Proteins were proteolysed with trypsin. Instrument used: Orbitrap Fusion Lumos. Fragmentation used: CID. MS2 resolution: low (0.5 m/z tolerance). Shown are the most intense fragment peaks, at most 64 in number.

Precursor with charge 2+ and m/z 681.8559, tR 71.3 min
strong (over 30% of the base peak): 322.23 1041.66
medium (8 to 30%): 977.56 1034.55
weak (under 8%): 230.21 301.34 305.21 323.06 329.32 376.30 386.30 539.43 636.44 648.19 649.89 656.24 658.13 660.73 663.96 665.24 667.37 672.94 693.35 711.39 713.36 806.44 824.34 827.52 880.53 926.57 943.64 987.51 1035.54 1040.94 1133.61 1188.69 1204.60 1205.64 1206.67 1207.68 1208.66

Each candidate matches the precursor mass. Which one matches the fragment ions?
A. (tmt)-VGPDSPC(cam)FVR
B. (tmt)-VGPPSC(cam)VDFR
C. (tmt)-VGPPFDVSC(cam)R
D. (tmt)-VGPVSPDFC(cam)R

Answer B: (tmt)-VGPPSC(cam)VDFR.

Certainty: 99%
Identified fragments:
1041.66 b8
322.23 y2
1034.55 y9
977.56 y8
329.32 b1
386.30 b2
672.94 precursor-18^2
301.34 a1
305.21 y2-17
926.57 b7
1188.69 b9
667.37 b5
827.52 b6
1035.54 y9 13C